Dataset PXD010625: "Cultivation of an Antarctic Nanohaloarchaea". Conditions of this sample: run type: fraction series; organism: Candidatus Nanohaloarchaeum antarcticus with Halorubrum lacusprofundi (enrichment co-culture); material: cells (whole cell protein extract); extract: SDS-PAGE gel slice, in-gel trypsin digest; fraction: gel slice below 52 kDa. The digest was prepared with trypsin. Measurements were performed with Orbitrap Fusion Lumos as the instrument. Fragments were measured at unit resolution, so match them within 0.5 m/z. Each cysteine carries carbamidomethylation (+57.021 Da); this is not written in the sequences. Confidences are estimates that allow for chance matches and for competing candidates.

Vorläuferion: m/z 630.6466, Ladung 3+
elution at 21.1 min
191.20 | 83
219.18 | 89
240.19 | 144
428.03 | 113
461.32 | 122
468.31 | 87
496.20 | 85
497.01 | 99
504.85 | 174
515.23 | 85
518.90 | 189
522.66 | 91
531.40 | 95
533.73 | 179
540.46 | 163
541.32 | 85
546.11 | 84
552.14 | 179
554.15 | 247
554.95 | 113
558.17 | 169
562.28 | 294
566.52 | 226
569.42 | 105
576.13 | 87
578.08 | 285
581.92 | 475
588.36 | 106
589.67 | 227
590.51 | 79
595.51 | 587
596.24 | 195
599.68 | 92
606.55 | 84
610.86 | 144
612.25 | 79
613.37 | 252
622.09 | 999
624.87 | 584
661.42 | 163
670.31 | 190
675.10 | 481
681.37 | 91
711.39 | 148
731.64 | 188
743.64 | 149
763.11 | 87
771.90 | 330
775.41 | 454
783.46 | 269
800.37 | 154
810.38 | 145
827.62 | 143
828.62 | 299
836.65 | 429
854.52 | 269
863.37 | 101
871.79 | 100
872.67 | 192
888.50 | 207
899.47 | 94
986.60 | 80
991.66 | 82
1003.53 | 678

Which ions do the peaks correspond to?
y7 783.46
y8 +A 854.52
y9 +H 991.66
y12(2+) +KND 675.10
y13(2+) +H 743.64
y14(2+) +G 771.90
y14(3+) 515.23
y15(2+) +E 836.65
y15(3+) 558.17
b2 +FA 219.18
b8 899.47
b9(2+) +H 518.90
b14(2+) 800.37
a2 191.20
y8(2+) or y4 428.03
y9(2+) or y13(3+) 496.20
y10(2+) or b10(2+) 554.15
y16(3+) or b16(3+) 581.92
y11(2+) or b11(2+) 610.86
y6 or b6 670.31
precursor-H2O(3+) 624.87

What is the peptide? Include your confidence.
1. FAEGHKNDHAIEIHGSK	secure, 99%

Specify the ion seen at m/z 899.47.
The ion observed at m/z 899.47 is b8. It represents the first 8 residues (FAEGHKND), charge 1+.

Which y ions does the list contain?
y7, y8, y9, y12, y13, y14 and y15.

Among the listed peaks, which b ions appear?
b2, b8, b9 and b14.